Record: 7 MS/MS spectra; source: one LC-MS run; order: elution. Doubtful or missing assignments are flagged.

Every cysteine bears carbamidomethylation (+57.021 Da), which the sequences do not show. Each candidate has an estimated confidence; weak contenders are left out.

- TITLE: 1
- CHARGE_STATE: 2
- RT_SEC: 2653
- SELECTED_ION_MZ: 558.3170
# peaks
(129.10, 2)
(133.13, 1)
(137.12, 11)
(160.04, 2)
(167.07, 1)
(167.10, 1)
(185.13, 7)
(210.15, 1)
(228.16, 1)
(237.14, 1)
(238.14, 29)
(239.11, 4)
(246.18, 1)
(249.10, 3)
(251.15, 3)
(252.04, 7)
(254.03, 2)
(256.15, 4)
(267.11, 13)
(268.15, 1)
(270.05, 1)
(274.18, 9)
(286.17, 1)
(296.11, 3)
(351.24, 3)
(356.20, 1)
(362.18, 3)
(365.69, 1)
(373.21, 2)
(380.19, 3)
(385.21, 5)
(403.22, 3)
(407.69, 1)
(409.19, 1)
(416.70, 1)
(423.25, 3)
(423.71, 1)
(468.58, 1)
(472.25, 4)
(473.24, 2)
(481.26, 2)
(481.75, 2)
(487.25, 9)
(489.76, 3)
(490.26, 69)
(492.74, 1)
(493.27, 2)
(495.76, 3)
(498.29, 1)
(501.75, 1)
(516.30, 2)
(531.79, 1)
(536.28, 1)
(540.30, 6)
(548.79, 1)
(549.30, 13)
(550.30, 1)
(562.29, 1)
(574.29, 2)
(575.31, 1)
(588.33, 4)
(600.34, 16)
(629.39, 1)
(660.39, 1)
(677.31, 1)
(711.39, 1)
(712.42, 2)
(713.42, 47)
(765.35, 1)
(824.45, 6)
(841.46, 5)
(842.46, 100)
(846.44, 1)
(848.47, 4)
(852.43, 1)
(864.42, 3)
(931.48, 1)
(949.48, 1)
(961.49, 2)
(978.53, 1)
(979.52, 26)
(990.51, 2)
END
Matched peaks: {"842.46": "y7", "490.26": "y8^2+", "713.42": "y6", "979.52": "y8", "600.34": "y5", "267.11": "int(HE)", "487.25": "y4", "274.18": "b2", "185.13": "y1", "824.45": "y7-H2O", "385.21": "b3-H2O", "239.11": "int(HE-CO)", "403.22": "b3", "380.19": "int(HEL)", "362.18": "int(HEL-H2O)", "249.10": "int(HE-H2O)", "481.26": "y8-H2O^2+", "481.75": "y8-NH3^2+", "373.21": "y3", "516.30": "b4", "493.27": "int(HELL)", "286.17": "y2", "498.29": "b4-H2O", "246.18": "a2", "629.39": "b5"}
Assignment: K[Label:13C(6)15N(2)]HELLNSTR[Label:13C(6)15N(4)]
ID confidence: 0.99
Molecular formula: C34[13C]12H80N10[15N]6O15
Precursor mass error: -1.7 ppm
Source protein: General transcription factor II-I (GTF2I, P78347)
Species: Homo sapiens

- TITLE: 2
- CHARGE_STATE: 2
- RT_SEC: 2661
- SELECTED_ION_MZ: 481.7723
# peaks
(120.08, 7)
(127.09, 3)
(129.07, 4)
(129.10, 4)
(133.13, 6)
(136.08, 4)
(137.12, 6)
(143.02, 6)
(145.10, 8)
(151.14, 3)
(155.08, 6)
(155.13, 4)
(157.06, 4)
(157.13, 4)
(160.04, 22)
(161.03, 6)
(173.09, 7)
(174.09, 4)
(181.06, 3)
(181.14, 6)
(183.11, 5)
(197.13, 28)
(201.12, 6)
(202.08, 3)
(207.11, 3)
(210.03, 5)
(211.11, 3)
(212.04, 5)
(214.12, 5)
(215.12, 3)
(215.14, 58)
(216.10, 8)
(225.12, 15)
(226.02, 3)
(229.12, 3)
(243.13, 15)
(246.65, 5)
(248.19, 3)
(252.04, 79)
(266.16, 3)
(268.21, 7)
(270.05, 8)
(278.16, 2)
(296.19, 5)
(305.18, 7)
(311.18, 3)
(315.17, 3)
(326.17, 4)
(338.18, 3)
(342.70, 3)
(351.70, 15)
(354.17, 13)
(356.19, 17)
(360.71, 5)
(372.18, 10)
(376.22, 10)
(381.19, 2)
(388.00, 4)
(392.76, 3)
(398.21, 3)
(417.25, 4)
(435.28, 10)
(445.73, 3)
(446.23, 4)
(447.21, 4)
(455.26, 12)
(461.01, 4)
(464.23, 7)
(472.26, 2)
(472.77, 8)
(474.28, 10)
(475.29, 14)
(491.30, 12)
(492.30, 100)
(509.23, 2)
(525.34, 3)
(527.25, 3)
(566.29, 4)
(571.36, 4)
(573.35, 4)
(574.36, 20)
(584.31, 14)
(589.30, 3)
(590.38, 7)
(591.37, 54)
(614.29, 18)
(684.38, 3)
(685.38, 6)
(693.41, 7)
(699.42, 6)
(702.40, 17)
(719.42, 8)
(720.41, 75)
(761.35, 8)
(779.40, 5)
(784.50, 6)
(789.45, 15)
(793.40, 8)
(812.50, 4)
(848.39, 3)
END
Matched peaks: {"492.30": "y5", "720.41": "y7", "215.14": "a2", "591.37": "y6", "702.40": "y7-H2O", "351.70": "y7-H2O^2+", "243.13": "b2", "225.12": "b2-H2O", "354.17": "b3-H2O", "372.18": "b3", "435.28": "y4", "472.77": "p-H2O^2+", "137.12": "y1-H2O", "201.12": "int(EV-CO)", "296.19": "y6^2+", "214.12": "int(VGG)", "246.65": "y5^2+", "360.71": "y7^2+", "155.13": "y1", "417.25": "y8^2+", "211.11": "int(EV-H2O)", "229.12": "int(EV)"}
Assignment: EIEVGGGR[Label:13C(6)15N(4)]K[Label:13C(6)15N(2)]
ID confidence: 0.99
Molecular formula: C27[13C]12H69N7[15N]6O14
Precursor mass error: -1.2 ppm
Source protein: Small ribosomal subunit protein eS7 (RPS7, P62081)
Species: Homo sapiens

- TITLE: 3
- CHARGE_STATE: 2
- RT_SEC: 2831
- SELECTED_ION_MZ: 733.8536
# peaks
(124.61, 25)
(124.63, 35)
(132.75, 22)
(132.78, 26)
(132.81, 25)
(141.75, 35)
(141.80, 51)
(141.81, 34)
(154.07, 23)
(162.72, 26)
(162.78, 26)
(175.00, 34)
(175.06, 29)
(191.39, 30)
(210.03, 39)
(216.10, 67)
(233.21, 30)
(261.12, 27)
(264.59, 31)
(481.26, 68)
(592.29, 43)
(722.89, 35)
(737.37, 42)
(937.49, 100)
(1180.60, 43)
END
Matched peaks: {"937.49": "y9", "481.26": "y5", "216.10": "b3", "592.29": "y6-NH3", "737.37": "y7"}
Assignment: TGGADQSLQQGEGSK[Label:2H(4)]
ID confidence: 0.90
Molecular formula: C57H91[2H]4N19O26
Precursor mass error: -1.4 ppm
Source protein: Signal recognition particle 19 kDa protein (SRP19, P09132)
Species: Homo sapiens

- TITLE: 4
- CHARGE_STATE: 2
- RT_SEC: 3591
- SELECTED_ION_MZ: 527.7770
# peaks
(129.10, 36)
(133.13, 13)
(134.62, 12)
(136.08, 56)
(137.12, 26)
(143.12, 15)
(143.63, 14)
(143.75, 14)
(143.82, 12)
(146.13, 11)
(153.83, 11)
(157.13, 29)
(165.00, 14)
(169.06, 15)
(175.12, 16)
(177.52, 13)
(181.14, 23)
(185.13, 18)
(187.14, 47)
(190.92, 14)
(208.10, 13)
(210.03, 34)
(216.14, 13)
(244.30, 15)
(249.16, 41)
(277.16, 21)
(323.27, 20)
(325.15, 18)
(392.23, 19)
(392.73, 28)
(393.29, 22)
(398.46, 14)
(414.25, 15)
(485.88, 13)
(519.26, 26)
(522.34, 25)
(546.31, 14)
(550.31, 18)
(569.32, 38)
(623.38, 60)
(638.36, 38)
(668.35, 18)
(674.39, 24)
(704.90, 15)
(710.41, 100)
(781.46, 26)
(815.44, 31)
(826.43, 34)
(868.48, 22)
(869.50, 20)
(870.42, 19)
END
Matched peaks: {"710.41": "y6", "623.38": "y5", "781.46": "y7", "519.26": "p-NH3^2+", "522.34": "y4", "181.14": "y1", "393.29": "y3", "868.48": "y8", "169.06": "b2-H2O"}
Assignment: EGSASTEVLR[Label:13C(6)]
ID confidence: 0.99
Molecular formula: C36[13C]6H73N13O18
Precursor mass error: -0.3 ppm
Source protein: U5 small nuclear ribonucleoprotein 200 kDa helicase (SNRNP200, O75643)
Species: Homo sapiens

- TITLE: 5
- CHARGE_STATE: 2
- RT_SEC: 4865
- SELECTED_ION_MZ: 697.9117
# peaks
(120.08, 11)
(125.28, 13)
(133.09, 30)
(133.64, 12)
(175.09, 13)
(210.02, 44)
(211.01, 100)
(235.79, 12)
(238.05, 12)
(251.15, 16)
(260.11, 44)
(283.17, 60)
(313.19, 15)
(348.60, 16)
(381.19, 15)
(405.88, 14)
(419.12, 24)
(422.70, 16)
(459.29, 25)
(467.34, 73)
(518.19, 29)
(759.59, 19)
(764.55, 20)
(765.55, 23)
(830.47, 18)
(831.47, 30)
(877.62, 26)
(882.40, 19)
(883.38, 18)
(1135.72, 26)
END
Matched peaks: {"467.34": "y4", "260.11": "b2", "518.19": "b4", "1135.72": "y10", "877.62": "y8", "419.12": "int(CEE)", "764.55": "y7"}
Assignment: VCEEIAIIPSK[Label:2H(4)]K[Label:2H(4)]
ID confidence: 0.70

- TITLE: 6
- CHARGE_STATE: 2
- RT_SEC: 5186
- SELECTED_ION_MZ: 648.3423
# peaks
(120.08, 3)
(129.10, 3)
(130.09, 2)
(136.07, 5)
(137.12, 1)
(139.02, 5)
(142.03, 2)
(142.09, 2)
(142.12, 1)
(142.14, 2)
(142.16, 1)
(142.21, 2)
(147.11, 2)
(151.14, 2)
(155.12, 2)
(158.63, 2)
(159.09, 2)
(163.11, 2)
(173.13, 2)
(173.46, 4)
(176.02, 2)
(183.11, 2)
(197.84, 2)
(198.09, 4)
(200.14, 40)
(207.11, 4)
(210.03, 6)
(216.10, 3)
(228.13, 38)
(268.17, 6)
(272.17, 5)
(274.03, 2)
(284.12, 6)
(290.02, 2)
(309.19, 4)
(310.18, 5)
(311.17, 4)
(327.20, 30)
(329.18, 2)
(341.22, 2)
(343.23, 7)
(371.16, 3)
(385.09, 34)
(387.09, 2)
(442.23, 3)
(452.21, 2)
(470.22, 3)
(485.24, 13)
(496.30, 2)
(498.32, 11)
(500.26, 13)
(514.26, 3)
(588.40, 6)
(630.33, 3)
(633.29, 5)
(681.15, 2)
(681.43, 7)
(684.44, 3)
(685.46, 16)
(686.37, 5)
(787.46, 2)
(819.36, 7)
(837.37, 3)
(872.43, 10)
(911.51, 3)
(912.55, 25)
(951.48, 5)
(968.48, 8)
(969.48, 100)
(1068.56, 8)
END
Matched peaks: {"969.48": "y9", "200.14": "a2", "228.13": "b2", "327.20": "b3", "500.26": "y4", "485.24": "y9^2+", "872.43": "y8", "1068.56": "y10", "284.12": "int(PGE)", "310.18": "b3-NH3", "951.48": "y9-H2O", "633.29": "int(PGESVY)", "686.37": "y6", "136.07": "Imm-Y", "309.19": "b3-H2O", "371.16": "int(PGES)", "151.14": "y1"}
Assignment: NLVPGESVYGEK[Label:2H(4)]
ID confidence: 0.99
Molecular formula: C57H86[2H]4N14O20
Precursor mass error: -0.5 ppm
Source protein: rRNA 2'-O-methyltransferase fibrillarin (FBL, P22087)
Species: Homo sapiens

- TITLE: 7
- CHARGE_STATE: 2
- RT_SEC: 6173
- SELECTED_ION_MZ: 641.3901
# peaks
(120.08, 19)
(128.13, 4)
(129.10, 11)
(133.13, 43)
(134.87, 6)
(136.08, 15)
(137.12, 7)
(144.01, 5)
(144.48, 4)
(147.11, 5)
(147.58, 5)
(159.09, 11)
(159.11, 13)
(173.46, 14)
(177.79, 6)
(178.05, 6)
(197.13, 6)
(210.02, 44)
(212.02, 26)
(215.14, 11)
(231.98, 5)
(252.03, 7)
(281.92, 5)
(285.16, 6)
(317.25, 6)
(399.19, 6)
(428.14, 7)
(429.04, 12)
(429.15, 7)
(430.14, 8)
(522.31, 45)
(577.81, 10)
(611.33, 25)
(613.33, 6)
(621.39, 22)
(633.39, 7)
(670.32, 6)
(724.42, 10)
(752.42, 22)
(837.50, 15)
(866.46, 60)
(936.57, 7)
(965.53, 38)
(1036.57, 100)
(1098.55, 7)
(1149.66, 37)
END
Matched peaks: {"1036.57": "y9", "866.46": "y7", "522.31": "y4", "965.53": "y8", "1149.66": "y10", "752.42": "y6", "621.39": "y5", "120.08": "Imm-F", "285.16": "int(AVN)", "317.25": "b3", "197.13": "int(VP)"}
Assignment: K[Label:2H(4)]LAVNMVPFPR[Label:13C(6)]
ID confidence: 0.99
Molecular formula: C53[13C]6H94[2H]4N16O13S
Precursor mass error: -1.2 ppm

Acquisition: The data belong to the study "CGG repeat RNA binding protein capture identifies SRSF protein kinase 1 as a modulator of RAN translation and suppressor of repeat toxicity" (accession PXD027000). Species of origin: Homo sapiens. Triplex SILAC HEK293T, PP7-tagged RNA baits captured with PCP-3xFLAG on M2 FLAG beads; on-bead DTT reduction and trypsin digestion; 50 cm PepMap C18 nano-LC, 180 min gradient; Orbitrap Fusion. Recorded for this sample: strain: HEK293T; material: cells; extract: FLAG pull-down of PP7-tagged RNA. The digestion used trypsin. These are HCD spectra acquired on Orbitrap Fusion.